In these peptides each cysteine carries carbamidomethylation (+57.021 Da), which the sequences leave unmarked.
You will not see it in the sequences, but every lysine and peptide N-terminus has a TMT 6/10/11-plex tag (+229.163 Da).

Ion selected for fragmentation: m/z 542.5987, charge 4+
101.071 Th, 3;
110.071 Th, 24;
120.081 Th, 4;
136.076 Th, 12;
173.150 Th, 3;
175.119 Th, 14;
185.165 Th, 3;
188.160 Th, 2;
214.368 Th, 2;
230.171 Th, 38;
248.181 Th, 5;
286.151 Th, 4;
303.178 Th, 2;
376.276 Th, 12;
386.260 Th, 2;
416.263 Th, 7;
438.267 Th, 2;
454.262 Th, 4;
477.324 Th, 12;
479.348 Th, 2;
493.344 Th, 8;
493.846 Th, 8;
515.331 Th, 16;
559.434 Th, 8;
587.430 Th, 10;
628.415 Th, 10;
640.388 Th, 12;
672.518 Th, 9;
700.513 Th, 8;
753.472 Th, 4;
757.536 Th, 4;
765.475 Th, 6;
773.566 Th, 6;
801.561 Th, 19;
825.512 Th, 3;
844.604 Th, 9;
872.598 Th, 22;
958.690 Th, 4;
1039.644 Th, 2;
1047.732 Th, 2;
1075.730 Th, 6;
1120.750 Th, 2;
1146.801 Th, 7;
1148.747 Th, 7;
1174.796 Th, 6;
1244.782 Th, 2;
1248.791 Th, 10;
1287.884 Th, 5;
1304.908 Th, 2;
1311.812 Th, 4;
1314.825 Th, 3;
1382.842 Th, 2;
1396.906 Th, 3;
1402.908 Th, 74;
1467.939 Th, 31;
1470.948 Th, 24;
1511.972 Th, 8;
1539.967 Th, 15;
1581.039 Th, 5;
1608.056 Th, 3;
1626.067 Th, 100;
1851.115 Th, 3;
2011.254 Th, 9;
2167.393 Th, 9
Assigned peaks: Q immonium = 101.071, H immonium = 110.071, y1 = 175.119, whole tag = 230.171, y2-NH3 = 286.151, y2 = 303.178, y3 = 416.263, y4 = 515.331, a1 = 559.434, b1 = 587.430, y5 = 628.415, y6 = 765.475, a3 = 1047.732, b3 = 1075.730, a4 = 1146.801, b4 = 1174.796, b5 = 1287.884, b6 = 1402.908, a7 = 1511.972, b7 = 1539.967
Possible sequences:
1. KKMVLDHLVIQR | confident
Mods: only the fixed ones; Formula: C90[13C]12H178N23[15N]3O22S; Monoisotopic mass: 2166.3643 Da; Mass error: +0.6 ppm; Explained intensity: 40%; Bond coverage: 10 of 11; Stretches of unproven order: K2-M3

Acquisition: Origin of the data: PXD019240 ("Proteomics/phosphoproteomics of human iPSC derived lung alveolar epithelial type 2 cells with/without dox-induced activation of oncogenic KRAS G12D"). The sample comes from Homo sapiens. Experimental condition: strain: iPSC line with NKX2-1 GFP and SFTPC tdTomato reporters; material: iPSC-derived alveolar epithelial type 2 cells; genotype: doxycycline-inducible KRAS G12D in AAVS1; extract: whole proteome; tmt mix: doxycycline vs vehicle. The protease used was trypsin. Analysis was carried out on Q Exactive HF-X. Fragment peaks have been charge-reduced to 1+ wherever their charge could be determined.